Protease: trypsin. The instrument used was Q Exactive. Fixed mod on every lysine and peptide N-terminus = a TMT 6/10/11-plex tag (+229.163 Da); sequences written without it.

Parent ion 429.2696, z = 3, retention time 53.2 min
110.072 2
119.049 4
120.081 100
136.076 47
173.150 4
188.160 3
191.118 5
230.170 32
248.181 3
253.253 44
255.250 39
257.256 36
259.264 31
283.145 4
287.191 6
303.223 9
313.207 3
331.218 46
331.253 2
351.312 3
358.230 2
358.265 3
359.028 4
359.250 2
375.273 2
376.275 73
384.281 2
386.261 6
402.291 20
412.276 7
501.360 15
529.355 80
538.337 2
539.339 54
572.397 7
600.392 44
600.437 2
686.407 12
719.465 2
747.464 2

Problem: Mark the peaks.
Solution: [(376.275, "y(1)"), (539.339, "y(2)"), (686.407, "y(3)"), (331.218, "b(1)"), (529.355, "b(3)"), (600.392, "b(4)"), (747.464, "b(5)"), (358.265, "y(1)-18"), (359.250, "y(1)-17"), (412.276, "b(2)-18"), (303.223, "a(1)"), (402.291, "a(2)"), (501.360, "a(3)"), (572.397, "a(4)"), (719.465, "a(5)"), (120.081, "Imm-F"), (136.076, "Imm-Y"), (230.170, "intact tag")]

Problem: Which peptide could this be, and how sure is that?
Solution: TVVAFYK
Estimated confidence: very high
Also possible: none in contention

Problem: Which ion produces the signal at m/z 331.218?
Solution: Ion: b(1). m/z: 331.218. Corresponds to the first residue (T), charge 1+.

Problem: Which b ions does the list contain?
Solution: b1, b3, b4 and b5.

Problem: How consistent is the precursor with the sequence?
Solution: theoretical_mz=429.2689; error=+1.7 ppm.